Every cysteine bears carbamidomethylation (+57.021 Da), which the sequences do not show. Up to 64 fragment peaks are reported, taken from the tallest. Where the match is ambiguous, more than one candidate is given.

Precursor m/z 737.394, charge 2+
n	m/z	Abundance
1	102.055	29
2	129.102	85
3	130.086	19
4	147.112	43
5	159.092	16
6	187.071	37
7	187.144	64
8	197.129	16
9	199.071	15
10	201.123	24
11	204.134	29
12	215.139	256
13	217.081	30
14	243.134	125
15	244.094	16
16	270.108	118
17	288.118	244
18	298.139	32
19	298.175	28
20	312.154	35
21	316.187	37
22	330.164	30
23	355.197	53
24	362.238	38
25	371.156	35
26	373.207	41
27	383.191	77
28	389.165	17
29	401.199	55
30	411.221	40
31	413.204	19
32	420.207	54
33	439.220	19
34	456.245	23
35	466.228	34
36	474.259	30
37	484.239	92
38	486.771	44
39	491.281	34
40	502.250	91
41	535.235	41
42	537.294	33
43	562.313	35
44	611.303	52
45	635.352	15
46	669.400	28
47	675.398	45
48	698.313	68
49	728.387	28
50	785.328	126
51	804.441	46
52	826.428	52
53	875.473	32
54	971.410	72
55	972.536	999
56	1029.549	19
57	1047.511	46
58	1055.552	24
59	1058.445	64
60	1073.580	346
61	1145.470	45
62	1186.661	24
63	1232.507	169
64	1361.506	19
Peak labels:
y1 +K 147.11
y3 +SK 362.24
y4 +E 491.28
y5 +A 562.31
y6 +L 675.40
y7 +E 804.44
y8 +A 875.47
y9 +P 972.54
y9++ 486.77
y10 +T 1073.58
y10++ 537.29
y11 +L 1186.66
b2 +AD 187.07
b3 +T 288.12
b4 +L 401.20
b5 +T 502.25
y1-H2O 129.10
y1-NH3 130.09
y4-NH3 474.26
y10-H2O 1055.55
y12-H2O++ 635.35
b3-H2O 270.11
b4-H2O 383.19
b5-H2O 484.24
a4 373.21
precursor-H2O++ 728.39
TL-CO internal 187.14
TL-H2O internal 197.13
DT-H2O internal 199.07
TL internal 215.14
DT internal 217.08
PAE internal 298.14
TLT-H2O internal 298.18
TLT internal 316.19
PAEL internal 411.22
PAELAE internal 611.30
imm E 102.06
Possible sequences: {"ADTLTPAELAESKK": "secure"}
Modifications: none; Chemical formula: C63H108N16O24; Share of listed intensity explained: 72%; Backbone bonds with an ion: 11 of 13; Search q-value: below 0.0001; Source protein: Septin-type G domain-containing protein (SMACR_06002, A0A8S8ZEW2); Protein positions: 170-183; Protein's organism: Sordaria macrospora; Order not shown by the fragments: A1-D2, S12-K13
Likely also present: LESSSWSYDSEGK (2+, m/z 737.82): y2 204.13, b2 243.13, b3 330.16, y4 420.21, y5 535.24, y7 785.33, y8 971.41, y9 1058.45, y10 1145.47, y11 1232.51

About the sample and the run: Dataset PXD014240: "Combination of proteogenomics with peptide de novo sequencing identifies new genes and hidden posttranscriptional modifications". The biological source of the sample is Sordaria macrospora. Experimental condition: strain: R19027 (wild type); genotype: wild type; genome: PRJNA391581; material: mycelium; time: 7 days; medium: BMM liquid medium; method: trypsin digestion, pH 8. Peptides were produced with trypsin as the protease.